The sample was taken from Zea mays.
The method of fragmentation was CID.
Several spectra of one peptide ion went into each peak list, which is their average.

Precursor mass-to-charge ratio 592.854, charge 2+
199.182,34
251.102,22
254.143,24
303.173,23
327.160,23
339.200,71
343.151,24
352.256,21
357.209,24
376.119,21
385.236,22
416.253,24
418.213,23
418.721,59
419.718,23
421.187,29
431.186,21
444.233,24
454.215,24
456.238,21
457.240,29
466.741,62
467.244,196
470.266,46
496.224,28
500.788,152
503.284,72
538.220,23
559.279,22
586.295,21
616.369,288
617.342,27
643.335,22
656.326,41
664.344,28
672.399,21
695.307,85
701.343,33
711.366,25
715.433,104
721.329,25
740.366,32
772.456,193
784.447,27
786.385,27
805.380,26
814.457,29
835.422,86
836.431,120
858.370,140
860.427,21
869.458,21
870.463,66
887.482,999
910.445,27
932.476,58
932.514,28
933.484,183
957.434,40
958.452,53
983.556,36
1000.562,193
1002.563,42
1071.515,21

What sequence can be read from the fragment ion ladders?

A precursor at m/z 592.854 with charge 2+ means a neutral mass of 1183.693 Da.

y fragments, read from the C-terminus, starting with one water and one proton (19.018):
y2 303.173: +284.155 = perhaps Q + R (order unknown)
y3 416.253: +113.080 = L/I
y4 503.284: +87.031 = S
y5 616.369: +113.085 = L/I
y6 715.433: +99.064 = V
y7 772.456: +57.023 = G
y8 887.482: +115.026 = a gap consistent with D
y9 1000.562: +113.080 = L/I
MH+ - last y ion: 184.14 = perhaps A + L/I (order unknown)

So far the sequence reads {184.14}L{115.026}GVLSL{284.155}, with masses in place of the unread parts. Mass does not tell L from I, so L stands for either.

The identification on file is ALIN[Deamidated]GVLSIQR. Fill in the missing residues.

184.14 Da is AL, whose residues add up to 184.121.
115.026 Da is N[Deamidated], whose residues add up to 115.027.
284.155 Da is QR, whose residues add up to 284.160.
The whole peptide comes to 1183.692 Da, against 1183.693 measured.

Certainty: 99%
Peak identities: 303.173 y2, 357.209 int(GVLS), 416.253 y3, 500.788 y9²⁺, 503.284 y4, 616.369 y5, 715.433 y6, 772.456 y7, 869.458 y8-H2O, 870.463 y8-NH3, 887.482 y8, 1000.562 y9